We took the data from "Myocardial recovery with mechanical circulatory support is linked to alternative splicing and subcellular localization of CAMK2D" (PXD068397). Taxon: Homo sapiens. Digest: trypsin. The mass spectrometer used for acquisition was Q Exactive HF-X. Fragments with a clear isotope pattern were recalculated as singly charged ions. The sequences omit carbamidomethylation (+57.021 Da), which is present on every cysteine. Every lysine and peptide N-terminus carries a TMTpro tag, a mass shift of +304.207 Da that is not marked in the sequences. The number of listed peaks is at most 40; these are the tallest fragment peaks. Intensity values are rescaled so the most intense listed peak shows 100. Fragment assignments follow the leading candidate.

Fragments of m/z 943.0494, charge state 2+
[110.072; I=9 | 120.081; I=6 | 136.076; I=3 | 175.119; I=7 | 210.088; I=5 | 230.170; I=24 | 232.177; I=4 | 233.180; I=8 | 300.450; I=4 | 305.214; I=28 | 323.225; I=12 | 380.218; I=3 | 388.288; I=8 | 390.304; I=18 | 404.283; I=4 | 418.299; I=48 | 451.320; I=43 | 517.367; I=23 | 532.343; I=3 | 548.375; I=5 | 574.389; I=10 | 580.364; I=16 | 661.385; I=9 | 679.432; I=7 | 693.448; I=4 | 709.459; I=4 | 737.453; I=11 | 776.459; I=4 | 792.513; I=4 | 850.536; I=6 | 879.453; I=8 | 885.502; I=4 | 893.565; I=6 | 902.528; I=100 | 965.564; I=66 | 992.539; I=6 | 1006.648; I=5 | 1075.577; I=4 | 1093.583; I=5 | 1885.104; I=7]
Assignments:
m/z 451.320: y1
m/z 580.364: y2
m/z 679.432: y3
m/z 792.513: y4
m/z 893.565: y5
m/z 1006.648: y6
m/z 418.299: b1
m/z 532.343: b2
m/z 661.385: b3
m/z 879.453: b4
m/z 992.539: b5
m/z 1093.583: b6
m/z 1075.577: b6-H2O
m/z 390.304: a1
m/z 1885.104: p
m/z 305.214: intact tag
Best match: INEW[+31.9898]LTLVEK - 0.90
Modified residues: dioxidation on W4
Precursor mass error: -0.6 ppm
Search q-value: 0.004
Species: Homo sapiens
Measured neutral mass: 1884.084 Da